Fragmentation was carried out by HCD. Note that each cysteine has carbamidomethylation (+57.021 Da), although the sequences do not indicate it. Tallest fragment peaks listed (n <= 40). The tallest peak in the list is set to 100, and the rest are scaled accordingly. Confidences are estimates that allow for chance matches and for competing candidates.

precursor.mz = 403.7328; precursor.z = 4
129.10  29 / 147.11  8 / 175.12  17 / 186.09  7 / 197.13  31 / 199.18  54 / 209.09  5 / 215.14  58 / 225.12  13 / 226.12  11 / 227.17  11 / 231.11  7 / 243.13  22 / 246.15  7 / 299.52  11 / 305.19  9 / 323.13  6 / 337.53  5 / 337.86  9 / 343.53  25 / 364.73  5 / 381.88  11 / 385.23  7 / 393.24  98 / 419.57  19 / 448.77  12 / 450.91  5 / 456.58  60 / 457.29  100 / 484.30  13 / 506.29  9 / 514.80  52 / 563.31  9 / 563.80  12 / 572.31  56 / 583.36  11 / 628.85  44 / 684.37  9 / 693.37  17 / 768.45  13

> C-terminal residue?
Asparagine, written N.

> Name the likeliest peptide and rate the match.
IIELDDKGQVVRIN
Reliability: probable, 90%

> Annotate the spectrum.
y6^2+	364.73
y7^2+	393.24
y8^2+	457.29
y8^3+	305.19
y9^2+	514.80
y9^3+	343.53
y10^2+	572.31
y10^3+	381.88
y11^2+	628.85
y11^3+	419.57
y12^2+	693.37
b2	227.17
y3-17	385.23
y4-17	484.30
y5-17	583.36
y7-17	768.45
y8-17^2+	448.77
y9-17^2+	506.29
y10-18^2+	563.31
y10-17^2+	563.80
y12-18^2+	684.37
a2	199.18
GQ internal	186.09

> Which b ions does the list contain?
b2.